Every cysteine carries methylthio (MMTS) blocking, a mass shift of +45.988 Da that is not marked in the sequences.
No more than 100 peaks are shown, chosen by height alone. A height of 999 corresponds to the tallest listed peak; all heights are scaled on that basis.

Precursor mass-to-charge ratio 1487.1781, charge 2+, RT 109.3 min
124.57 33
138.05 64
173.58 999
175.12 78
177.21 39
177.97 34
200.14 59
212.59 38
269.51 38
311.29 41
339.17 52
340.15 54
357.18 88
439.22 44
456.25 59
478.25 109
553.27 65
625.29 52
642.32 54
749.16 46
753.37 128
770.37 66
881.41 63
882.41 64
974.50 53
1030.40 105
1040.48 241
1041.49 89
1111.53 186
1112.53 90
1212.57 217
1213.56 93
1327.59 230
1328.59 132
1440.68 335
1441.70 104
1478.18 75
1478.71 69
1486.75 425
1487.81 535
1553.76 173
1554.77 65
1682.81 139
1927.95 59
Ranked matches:
- QVEVDAQQCMLEILDTAGTEQFTAMR	0.99
Chemical formula: C123H201N33O44S4; Precursor mass error: +1.0 ppm; Species: Mus musculus; Measured neutral mass: 2972.342 Da
Explained peaks:
- 1440.68: y13
- 1040.48: y9
- 1327.59: y12
- 1212.57: y11
- 1111.53: y10
- 1553.76: y14
- 1682.81: y15
- 1328.59: y12 isotope
- 753.37: y6
- 478.25: y4
- 1030.40: b9-NH3
- 1213.56: y11 isotope
- 1112.53: y10 isotope
- 1041.49: y9 isotope
- 357.18: b3
- 175.12: y1
- 1478.18: precursor-H2O++
- 770.37: b7
- 553.27: b5-H2O
- 1554.77: y14 isotope
- 882.41: y7
- 881.41: b8-NH3
- 200.14: a2
- 456.25: b4
- 642.32: b6
- 340.15: b3-NH3
- 339.17: b3-H2O
- 625.29: b6-NH3
- 439.22: b4-NH3

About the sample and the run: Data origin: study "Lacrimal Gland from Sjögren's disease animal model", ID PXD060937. The sample originates from Mus musculus. Conditions of this sample: material: lacrimal gland; strain: NOR/LtJ (NOD-derived); health: Sjögren's disease model (dry eye); time: 38 weeks of age; extract: urea lysate, S-Trap tryptic digest. Proteins were cut into peptides with trypsin. Which instrument and fragmentation? Orbitrap Fusion ETD and HCD.